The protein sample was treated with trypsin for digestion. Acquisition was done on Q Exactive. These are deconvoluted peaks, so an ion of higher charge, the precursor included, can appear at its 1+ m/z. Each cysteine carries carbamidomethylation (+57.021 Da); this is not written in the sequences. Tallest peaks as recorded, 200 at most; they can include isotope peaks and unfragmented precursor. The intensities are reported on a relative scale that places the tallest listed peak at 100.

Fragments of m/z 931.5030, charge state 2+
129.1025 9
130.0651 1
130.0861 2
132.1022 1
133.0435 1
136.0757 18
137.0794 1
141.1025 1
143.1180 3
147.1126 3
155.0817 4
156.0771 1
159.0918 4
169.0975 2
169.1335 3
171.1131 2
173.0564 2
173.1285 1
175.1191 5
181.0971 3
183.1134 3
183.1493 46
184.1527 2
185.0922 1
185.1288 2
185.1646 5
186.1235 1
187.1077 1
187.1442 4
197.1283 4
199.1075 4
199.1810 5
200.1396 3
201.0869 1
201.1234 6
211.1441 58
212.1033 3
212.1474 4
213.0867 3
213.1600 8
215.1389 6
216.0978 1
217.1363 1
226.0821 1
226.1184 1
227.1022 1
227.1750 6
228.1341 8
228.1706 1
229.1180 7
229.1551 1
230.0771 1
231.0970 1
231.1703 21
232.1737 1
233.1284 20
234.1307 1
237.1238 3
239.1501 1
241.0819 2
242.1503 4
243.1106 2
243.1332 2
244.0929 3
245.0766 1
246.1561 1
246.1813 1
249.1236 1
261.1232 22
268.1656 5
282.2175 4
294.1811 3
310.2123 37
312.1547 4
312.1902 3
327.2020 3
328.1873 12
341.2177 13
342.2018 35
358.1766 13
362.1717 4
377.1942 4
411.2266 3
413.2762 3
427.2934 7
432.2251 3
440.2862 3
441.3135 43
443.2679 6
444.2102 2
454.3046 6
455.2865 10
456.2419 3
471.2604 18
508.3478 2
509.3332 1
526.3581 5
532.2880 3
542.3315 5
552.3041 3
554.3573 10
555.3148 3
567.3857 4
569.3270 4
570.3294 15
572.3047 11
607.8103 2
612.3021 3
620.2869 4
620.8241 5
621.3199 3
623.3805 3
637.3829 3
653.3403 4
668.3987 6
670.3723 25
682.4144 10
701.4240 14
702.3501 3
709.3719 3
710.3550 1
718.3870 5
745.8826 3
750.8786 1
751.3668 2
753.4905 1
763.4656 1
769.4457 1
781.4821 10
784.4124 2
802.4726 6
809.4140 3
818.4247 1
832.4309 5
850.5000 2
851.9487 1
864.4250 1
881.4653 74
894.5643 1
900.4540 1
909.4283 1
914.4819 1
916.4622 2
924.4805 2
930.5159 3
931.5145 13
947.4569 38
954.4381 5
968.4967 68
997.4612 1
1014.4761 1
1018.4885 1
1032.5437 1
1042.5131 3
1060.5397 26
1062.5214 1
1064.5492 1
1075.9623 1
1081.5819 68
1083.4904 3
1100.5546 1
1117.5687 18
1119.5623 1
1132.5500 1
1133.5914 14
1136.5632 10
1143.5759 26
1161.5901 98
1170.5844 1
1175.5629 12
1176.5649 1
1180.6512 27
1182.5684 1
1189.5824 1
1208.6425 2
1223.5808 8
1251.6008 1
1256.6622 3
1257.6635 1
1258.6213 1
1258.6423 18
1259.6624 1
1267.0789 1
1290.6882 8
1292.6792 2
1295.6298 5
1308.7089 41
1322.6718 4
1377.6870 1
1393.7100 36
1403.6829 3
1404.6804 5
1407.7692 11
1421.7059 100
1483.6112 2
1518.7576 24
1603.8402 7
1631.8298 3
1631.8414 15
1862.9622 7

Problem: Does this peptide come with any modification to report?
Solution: No modification to report.

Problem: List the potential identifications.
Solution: VREFSVNDITPYPIVL [confident, 99%]

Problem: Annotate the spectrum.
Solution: 132.1022 is y1 | 136.0757 is imm Y | 137.0794 is imm Y isotope | 213.1600 is y2-H2O | 231.1703 is y2 | 232.1737 is y2 isotope | 239.1501 is b2-NH3 | 294.1811 is internal ITP-H2O | 310.2123 is internal PIV | 312.1902 is internal ITP | 358.1766 is internal PYP | 362.1717 is internal TPY | 444.2102 is internal NDIT | 471.2604 is internal PYPI | 532.2880 is b4 | 570.3294 is internal PYPIV | 620.8241 is b11-H2O++ | 621.3199 is b11-H2O++ isotope | 701.4240 is y6 | 702.3501 is b12-H2O++ | 718.3870 is b6 | 750.8786 is b13-H2O++ | 751.3668 is b13-NH3++ | 802.4726 is y7 | 832.4309 is b7 | 947.4569 is b8 | 1032.5437 is a9 | 1060.5397 is b9 | 1133.5914 is a10 | 1143.5759 is b10-H2O | 1161.5901 is b10 | 1258.6423 is b11 | 1393.7100 is a12 | 1403.6829 is b12-H2O | 1404.6804 is b12-NH3 | 1421.7059 is b12 | 1518.7576 is b13 | 1603.8402 is a14 | 1631.8414 is b14

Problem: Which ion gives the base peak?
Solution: m/z 1421.7059: b12, the first 12 residues (VREFSVNDITPY), charge 1+.

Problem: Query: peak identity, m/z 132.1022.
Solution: You are looking at y1 at m/z 132.1022, which corresponds to the last residue (L), charge 1+.

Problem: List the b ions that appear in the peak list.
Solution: b4, b6, b7, b8, b9, b10, b11, b12, b13 and b14.